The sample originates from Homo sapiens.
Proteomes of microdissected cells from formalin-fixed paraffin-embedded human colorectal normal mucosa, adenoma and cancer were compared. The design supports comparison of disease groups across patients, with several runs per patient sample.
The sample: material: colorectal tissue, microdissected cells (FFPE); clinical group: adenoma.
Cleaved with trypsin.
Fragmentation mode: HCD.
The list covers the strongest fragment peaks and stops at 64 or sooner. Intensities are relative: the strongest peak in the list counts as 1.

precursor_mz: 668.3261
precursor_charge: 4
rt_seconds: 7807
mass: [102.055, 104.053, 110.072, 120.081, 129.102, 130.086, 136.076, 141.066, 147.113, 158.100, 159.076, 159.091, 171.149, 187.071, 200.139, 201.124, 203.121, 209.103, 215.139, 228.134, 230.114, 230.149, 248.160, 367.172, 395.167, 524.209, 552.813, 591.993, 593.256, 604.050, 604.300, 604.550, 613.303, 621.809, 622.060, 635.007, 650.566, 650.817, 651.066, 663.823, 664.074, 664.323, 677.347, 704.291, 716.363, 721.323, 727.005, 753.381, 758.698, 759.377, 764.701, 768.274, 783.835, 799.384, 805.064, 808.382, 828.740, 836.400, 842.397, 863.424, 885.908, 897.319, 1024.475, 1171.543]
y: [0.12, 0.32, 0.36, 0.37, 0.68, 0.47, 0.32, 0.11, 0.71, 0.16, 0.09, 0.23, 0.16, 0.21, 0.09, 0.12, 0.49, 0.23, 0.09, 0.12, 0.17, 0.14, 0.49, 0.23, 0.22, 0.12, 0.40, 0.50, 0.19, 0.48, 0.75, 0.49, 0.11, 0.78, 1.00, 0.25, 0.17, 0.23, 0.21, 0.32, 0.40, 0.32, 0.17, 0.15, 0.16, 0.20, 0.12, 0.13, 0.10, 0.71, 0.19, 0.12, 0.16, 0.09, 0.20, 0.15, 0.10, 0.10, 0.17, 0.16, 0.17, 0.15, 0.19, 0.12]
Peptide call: ADAHEEDELRAAEEQRIQSLMTK (confidence 0.99)
Mods: none; Formula: C109H180N34O42S; Theoretical neutral mass: 2669.2715 Da; Mass error: +1.4 ppm; Cleavages seen: 12 of 22; Organism: Homo sapiens; Neutral mass: 2669.275 Da; Stretches of unproven order: E6-D7, L9-E14, Q15-S19
Ions assigned:
| m/z | ion |
|---|---|
| 622.060 | y21^4+ 13C |
| 621.809 | y21^4+ |
| 604.300 | y20^4+ 13C |
| 759.377 | y19^3+ |
| 147.113 | y1 |
| 129.102 | y1-H2O |
| 591.993 | y15^3+ |
| 604.550 | y20^4+ 13C2 |
| 248.160 | y2 |
| 604.050 | y20^4+ |
| 130.086 | y1-NH3 |
| 552.813 | y9^2+ |
| 664.074 | precursor-NH3^4+ |
| 110.072 | H immonium |
| 104.053 | M immonium |
| 664.323 | precursor-NH3^4+ 13C |
| 663.823 | precursor-H2O^4+ |
| 635.007 | y16^3+ |
| 650.817 | y22^4+ 13C |
| 209.103 | internal AH |
| 367.172 | a4 |
| 395.167 | b4 |
| 187.071 | b2 |
| 651.066 | y22^4+ 13C2 |
| 805.064 | y20^3+ |
| 764.701 | b20^3+ |
| 230.114 | a3 |
| 650.566 | y22^4+ |
| 716.363 | y18^3+ |
| 783.835 | b14^2+ |
| 808.382 | b21^3+ |
| 897.319 | b8 |
| 230.149 | y2-H2O |
| 524.209 | b5 |
| 727.005 | b19^3+ |
| 768.274 | b7 |
| 201.124 | internal SL |
| 102.055 | E immonium |
| 828.740 | y21^3+ |
| 159.076 | a2 |